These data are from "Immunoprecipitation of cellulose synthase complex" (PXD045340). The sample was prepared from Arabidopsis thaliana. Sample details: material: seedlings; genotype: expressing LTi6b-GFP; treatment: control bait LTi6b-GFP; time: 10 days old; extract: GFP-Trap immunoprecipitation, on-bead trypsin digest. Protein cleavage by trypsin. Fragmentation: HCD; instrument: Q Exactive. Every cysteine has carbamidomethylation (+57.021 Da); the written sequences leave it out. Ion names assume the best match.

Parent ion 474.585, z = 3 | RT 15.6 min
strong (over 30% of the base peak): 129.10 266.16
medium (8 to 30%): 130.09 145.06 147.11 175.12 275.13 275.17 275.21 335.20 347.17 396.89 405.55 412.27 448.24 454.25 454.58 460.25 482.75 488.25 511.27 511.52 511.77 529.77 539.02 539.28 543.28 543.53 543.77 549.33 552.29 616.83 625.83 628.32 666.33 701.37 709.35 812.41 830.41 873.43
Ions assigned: -
Possible sequences: unidentified
Neutral mass: 1420.733 Da